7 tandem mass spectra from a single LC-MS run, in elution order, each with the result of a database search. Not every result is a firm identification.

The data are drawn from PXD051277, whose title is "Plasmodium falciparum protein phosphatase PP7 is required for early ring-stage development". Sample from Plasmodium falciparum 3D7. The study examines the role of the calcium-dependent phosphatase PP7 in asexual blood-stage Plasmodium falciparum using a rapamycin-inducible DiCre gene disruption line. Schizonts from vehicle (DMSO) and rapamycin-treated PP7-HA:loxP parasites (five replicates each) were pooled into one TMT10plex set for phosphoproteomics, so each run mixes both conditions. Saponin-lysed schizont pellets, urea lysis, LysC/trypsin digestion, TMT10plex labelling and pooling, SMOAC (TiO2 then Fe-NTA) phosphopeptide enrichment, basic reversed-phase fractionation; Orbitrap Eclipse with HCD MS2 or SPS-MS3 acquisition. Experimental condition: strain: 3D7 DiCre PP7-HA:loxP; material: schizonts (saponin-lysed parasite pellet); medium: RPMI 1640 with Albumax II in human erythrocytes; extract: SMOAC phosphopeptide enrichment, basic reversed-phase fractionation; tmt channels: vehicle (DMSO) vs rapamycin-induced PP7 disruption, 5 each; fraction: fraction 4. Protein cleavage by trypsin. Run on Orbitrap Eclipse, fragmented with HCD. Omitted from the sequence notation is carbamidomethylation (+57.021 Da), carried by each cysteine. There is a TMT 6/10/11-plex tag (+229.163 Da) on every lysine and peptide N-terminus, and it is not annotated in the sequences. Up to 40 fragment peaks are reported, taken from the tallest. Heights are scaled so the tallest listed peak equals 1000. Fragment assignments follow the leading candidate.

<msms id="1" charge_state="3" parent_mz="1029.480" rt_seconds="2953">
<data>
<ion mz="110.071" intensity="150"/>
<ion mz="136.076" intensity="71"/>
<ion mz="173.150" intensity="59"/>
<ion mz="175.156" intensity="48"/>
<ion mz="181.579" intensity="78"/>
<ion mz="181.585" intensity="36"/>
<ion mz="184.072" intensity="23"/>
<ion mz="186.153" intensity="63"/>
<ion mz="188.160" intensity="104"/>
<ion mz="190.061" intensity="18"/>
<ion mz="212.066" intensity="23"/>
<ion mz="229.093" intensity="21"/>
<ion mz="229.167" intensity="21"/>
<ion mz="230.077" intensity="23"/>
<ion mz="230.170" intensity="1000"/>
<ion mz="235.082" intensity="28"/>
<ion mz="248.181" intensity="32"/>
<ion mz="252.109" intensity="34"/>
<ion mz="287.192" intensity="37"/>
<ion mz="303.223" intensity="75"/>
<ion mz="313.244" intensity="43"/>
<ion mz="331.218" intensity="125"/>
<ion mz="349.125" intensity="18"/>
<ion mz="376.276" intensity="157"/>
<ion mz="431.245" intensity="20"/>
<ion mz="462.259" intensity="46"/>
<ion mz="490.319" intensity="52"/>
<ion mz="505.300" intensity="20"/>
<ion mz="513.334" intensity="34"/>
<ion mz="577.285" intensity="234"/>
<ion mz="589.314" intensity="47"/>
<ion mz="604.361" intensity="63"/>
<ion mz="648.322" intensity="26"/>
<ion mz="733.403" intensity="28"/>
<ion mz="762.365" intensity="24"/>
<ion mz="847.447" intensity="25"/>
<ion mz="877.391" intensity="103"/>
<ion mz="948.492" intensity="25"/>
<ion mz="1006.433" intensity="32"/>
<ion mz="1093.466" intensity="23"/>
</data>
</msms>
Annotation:
376.276	y1 +K
490.319	y2 +N
604.361	y3 +N
733.403	y4 +E
847.447	y5 +N
948.492	y6 +T
331.218	b1 +T
462.259	b2 +M
577.285	b3 +D
648.322	b4 +A
762.365	b5 +N
877.391	b6 +D
1006.433	b7 +E
1093.466	b8 +S
303.223	a1
136.076	immonium Y
230.170	whole tag
Proposed peptide: TMDANDESYKTS(+79.97)EQTNENNK, toss-up / TMDANDESY(+79.97)KTSEQTNENNK, long shot / TMDANDESYKT(+79.97)SEQTNENNK, long shot
Species: Plasmodium falciparum; Neutral mass: 3085.418 Da

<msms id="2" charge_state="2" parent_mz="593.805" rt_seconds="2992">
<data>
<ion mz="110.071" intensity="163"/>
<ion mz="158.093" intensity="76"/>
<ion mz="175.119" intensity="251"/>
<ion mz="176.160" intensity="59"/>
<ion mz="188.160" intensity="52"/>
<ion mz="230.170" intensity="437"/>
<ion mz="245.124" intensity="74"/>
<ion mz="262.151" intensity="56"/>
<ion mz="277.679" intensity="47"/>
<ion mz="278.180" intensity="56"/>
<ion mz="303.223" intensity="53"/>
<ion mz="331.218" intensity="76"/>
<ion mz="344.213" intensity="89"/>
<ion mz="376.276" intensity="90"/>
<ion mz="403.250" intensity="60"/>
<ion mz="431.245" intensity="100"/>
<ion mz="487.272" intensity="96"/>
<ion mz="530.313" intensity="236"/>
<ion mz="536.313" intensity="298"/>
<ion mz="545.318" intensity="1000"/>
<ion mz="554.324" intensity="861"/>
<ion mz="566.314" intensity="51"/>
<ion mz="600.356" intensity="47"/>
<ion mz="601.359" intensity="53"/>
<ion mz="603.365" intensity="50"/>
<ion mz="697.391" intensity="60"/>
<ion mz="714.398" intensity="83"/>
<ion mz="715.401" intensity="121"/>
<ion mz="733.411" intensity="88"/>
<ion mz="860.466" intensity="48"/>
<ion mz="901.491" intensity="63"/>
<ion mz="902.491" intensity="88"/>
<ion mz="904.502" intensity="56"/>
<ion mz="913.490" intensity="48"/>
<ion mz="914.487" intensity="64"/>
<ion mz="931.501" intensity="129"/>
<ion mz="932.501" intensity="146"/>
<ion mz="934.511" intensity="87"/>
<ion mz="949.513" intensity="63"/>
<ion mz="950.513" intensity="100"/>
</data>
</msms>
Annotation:
175.119	y1 +R
262.151	y2 +S
331.218	b1 +T
158.093	y1-NH3
245.124	y2-NH3
487.272	b3-H3PO4
600.356	b4-H3PO4
714.398	b5-H3PO4
303.223	a1
230.170	whole tag
Proposed peptide: TS(+79.97)SLNLSR, toss-up / TSS(+79.97)LNLSR, toss-up
Species: Plasmodium falciparum; Neutral mass: 1185.595 Da

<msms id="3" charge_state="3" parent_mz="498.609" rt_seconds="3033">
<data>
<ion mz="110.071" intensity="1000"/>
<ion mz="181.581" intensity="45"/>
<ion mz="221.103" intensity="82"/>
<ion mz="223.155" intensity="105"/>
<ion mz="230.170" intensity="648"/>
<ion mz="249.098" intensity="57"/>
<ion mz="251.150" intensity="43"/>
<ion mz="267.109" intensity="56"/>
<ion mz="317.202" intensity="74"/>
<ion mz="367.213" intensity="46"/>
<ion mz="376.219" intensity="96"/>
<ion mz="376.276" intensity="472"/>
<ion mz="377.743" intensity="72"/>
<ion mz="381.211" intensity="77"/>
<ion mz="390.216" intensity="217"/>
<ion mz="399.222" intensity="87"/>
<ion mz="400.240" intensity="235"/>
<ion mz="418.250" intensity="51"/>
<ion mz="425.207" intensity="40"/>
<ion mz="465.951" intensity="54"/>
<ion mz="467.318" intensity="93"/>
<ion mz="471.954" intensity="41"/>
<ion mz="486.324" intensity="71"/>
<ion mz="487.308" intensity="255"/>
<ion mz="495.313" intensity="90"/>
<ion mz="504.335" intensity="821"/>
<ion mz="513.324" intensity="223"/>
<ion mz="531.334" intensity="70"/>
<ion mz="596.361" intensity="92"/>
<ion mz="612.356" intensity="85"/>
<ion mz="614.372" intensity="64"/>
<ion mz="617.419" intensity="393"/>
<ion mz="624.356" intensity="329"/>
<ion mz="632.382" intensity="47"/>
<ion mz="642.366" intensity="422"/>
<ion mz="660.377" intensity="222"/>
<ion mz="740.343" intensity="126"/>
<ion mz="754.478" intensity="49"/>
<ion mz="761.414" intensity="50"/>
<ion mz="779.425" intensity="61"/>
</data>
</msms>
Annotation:
376.276	y1 +K
504.335	y2 +Q
617.419	y3 +I
754.478	y4 +H
377.743	y4²⁺
317.202	b1 +S
740.343	b4 +T(+79.97)LE
486.324	y2-H2O
487.308	y2-NH3
400.240	b2-H3PO4
513.324	b3-H3PO4
642.366	b4-H3PO4
779.425	b5-H3PO4
390.216	b5-H3PO4²⁺
465.951	prec-H3PO4³⁺
223.155	internal HI-CO
249.098	internal EH-H2O
251.150	internal HI
267.109	internal EH
110.071	immonium H
230.170	whole tag
Proposed peptide: ST(+79.97)LEHIQK, very likely / S(+79.97)TLEHIQK, long shot
Chemical formula: C57[13C]8H111N14[15N]2O21P; Calculated monoisotopic mass: 1492.8056 Da; Species: Plasmodium falciparum; Neutral mass: 1492.805 Da

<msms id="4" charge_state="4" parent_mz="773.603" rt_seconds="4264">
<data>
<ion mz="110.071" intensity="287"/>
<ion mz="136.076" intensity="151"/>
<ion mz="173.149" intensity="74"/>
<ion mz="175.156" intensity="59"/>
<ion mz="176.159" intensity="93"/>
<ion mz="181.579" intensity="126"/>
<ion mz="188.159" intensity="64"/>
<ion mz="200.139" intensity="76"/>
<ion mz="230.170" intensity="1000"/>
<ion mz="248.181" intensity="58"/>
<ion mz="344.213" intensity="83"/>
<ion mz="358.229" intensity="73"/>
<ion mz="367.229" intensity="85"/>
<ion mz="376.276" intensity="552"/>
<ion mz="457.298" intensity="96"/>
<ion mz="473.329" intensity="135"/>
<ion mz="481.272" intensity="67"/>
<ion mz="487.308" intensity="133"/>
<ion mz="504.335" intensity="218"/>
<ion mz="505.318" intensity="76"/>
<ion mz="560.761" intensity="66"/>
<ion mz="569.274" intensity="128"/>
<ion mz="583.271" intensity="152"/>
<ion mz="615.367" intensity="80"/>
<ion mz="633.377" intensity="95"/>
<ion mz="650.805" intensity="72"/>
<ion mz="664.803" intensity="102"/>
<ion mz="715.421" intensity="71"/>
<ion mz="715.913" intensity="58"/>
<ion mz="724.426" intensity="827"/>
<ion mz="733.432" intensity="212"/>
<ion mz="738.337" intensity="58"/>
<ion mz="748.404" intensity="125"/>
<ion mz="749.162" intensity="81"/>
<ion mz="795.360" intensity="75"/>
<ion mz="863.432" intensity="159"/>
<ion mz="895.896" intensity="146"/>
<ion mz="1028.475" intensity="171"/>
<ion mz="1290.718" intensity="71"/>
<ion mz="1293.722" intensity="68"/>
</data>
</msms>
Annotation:
376.276	y1 +K
504.335	y2 +Q
633.377	y3 +E
748.404	y4 +D
863.432	y5 +D
367.229	b1 +H
481.272	b2 +N
487.308	y2-NH3
615.367	y3-H2O
1028.475	b7-H3PO4
583.271	b8-H3PO4²⁺
664.803	b9-H3PO4²⁺
738.337	b10-H3PO4²⁺
795.360	b11-H3PO4²⁺
895.896	b13-H3PO4²⁺
110.071	immonium H
136.076	immonium Y
230.170	whole tag
Proposed peptide: HNYS(+79.97)NSNHYFNSNINLDDEQK, toss-up / HNYSNS(+79.97)NHYFNSNINLDDEQK, toss-up
Species: Plasmodium falciparum; Neutral mass: 3090.383 Da

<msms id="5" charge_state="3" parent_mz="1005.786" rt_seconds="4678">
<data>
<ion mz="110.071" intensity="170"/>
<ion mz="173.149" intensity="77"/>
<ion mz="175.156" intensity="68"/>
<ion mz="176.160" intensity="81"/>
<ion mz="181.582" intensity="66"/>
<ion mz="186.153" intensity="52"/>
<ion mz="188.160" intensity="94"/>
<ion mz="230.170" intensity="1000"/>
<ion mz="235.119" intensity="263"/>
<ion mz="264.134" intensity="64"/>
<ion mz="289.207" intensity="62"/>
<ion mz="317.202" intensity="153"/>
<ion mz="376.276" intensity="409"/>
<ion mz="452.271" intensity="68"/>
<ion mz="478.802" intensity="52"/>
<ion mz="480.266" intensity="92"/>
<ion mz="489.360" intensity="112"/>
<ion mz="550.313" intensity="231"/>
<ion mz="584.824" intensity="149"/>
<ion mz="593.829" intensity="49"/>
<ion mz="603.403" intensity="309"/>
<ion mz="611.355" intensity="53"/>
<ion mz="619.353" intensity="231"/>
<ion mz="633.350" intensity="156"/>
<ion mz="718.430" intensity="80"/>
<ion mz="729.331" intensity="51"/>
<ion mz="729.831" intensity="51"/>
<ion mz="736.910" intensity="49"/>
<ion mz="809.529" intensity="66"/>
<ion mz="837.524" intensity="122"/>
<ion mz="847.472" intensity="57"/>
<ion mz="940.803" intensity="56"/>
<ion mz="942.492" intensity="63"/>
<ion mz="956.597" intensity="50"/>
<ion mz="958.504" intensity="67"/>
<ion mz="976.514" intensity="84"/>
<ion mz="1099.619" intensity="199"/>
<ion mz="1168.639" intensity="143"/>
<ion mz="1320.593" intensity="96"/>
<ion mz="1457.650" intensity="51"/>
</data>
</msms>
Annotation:
376.276	y1 +K
489.360	y2 +I
603.403	y3 +N
718.430	y4 +D
847.472	y5 +E
976.514	y6 +E
317.202	b1 +S
480.266	b2 +Y
837.524	b3 +K
1099.619	b5 +FD
550.313	b5²⁺
958.504	y6-H2O
1320.593	y9-H3PO4
1457.650	y10-H3PO4
729.331	y10-H3PO4²⁺
1168.639	b6-H3PO4
584.824	b6-H3PO4²⁺
633.350	b7-H3PO4²⁺
289.207	a1
452.271	a2
809.529	a3
235.119	internal PH
110.071	immonium H
230.170	whole tag
729.831	y10-H3PO4²⁺ iso1
Proposed peptide: SYKFDS(+79.97)PPHS(+79.97)CDEEDNIK, near certain
Chemical formula: C116[13C]12H196N27[15N]3O47P2S; Calculated monoisotopic mass: 3014.3379 Da; Species: Plasmodium falciparum; Neutral mass: 3014.336 Da

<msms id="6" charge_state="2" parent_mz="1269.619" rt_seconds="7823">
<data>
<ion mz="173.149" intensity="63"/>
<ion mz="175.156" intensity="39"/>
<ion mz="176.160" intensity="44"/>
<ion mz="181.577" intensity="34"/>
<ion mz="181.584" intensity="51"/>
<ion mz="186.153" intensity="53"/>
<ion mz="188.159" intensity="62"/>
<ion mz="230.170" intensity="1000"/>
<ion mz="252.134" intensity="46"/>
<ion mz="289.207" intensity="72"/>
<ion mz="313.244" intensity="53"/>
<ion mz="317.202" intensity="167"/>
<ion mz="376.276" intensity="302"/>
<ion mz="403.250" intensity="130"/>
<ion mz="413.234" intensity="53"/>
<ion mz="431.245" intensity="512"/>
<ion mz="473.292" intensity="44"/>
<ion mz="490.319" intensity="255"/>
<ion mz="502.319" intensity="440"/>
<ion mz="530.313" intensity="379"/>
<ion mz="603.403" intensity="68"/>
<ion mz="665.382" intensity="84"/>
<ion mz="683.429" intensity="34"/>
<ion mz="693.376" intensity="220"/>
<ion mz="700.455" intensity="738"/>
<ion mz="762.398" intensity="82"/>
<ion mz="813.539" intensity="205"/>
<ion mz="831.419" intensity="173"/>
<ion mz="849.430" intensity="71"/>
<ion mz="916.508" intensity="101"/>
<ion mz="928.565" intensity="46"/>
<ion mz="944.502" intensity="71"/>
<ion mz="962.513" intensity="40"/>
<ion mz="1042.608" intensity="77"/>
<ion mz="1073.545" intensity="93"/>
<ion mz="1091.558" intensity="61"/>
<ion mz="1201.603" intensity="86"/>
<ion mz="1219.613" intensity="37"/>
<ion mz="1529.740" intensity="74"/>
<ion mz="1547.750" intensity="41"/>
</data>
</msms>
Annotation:
376.276	y1 +K
490.319	y2 +N
603.403	y3 +L
700.455	y4 +P
813.539	y5 +L
928.565	y6 +D
1042.608	y7 +N
317.202	b1 +S
431.245	b2 +N
530.313	b3 +V
693.376	b4 +Y
473.292	y2-NH3
683.429	y4-NH3
831.419	y12-NH3²⁺
413.234	b2-H2O
762.398	b5-H3PO4
289.207	a1
403.250	a2
502.319	a3
665.382	a4
230.170	whole tag
Proposed peptide: SNVYS(+79.97)S(+79.97)IEQVNDLPLNK, near certain
Chemical formula: C99[13C]8H176N24[15N]2O40P2; Calculated monoisotopic mass: 2537.2221 Da; Species: Plasmodium falciparum; Neutral mass: 2537.223 Da

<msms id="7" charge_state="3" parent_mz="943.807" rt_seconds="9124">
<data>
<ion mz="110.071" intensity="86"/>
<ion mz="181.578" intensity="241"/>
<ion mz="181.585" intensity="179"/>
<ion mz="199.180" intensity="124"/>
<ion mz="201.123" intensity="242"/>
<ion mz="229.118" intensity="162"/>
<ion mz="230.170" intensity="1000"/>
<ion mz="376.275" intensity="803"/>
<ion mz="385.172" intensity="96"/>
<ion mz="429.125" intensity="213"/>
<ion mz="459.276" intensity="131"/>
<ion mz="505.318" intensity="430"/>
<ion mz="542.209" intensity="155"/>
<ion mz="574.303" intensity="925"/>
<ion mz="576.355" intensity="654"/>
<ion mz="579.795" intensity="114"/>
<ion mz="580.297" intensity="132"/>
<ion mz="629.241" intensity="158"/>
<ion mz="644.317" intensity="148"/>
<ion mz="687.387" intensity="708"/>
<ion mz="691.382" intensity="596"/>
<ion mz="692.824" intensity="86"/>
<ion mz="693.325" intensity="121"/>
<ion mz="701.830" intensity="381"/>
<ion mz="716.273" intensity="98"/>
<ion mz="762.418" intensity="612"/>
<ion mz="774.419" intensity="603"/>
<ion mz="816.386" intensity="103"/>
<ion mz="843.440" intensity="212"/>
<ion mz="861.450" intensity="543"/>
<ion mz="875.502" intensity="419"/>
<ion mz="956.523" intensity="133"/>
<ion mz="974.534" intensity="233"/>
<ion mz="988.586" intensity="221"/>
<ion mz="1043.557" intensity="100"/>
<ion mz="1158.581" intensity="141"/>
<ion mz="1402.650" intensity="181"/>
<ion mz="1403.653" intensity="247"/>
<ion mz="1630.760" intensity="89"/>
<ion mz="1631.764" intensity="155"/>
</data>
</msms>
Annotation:
376.275	y1 +K
505.318	y2 +E
576.355	y3 +A
691.382	y4 +D
762.418	y5 +A
875.502	y6 +L
988.586	y7 +I
459.276	b2 +TQ
574.303	b3 +D
687.387	b4 +I
774.419	b5 +S
861.450	b6 +S
974.534	b7 +I
843.440	b6-H2O
956.523	b7-H2O
1043.557	b8-H3PO4
1158.581	b9-H3PO4
1402.650	b11-H3PO4
1630.760	b13-H3PO4
201.123	internal IS
229.118	internal DI
230.170	whole tag
1403.653	b11-H3PO4 iso1
1631.764	b13-H3PO4 iso1
Proposed peptide: TQDISSIS(+79.97)DEDIDIILADAEK, near certain
Chemical formula: C112[13C]8H200N25[15N]2O48P; Calculated monoisotopic mass: 2828.3986 Da; Species: Plasmodium falciparum; Neutral mass: 2828.399 Da